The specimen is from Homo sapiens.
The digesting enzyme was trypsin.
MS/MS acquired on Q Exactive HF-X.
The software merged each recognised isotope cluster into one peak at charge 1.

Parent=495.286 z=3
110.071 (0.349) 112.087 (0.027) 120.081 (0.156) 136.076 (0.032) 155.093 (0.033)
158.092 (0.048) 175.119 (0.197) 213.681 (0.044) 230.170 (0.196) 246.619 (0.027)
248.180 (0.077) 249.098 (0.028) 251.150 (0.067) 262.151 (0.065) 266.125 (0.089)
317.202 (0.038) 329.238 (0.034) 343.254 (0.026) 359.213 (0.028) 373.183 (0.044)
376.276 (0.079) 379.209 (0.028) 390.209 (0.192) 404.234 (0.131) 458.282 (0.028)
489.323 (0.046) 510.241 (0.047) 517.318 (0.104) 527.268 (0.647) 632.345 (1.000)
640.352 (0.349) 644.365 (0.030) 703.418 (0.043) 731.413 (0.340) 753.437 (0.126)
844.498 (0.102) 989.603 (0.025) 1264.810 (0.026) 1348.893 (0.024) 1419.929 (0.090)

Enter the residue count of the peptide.
The peptide has 11 residues.

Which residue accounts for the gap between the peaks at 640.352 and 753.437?
The residue mass of leucine or isoleucine (L/I) is 113.084, which matches the gap of 113.085.

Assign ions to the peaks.
110.071 imm. H; 112.087 imm. R-17; 158.092 y1-17; 175.119 y1; 230.170 intact tag; 251.150 LH internal; 262.151 y2; 266.125 HQ internal; 317.202 b1; 373.183 y3-17; 379.209 LHQ internal; 390.209 y3; 404.234 b2; 489.323 a3; 510.241 y4-17; 517.318 b3; 527.268 y4; 632.345 b4; 640.352 y5; 703.418 a5; 731.413 b5; 753.437 y6; 844.498 b6

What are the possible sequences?
1) [+229.1629]-SSIDVLLHQSR (secure)

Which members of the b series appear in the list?
b1, b2, b3, b4, b5 and b6.

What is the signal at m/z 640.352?
Peak at m/z 640.352, assigned y5: the last 5 residues (LHQSR), charge 1+.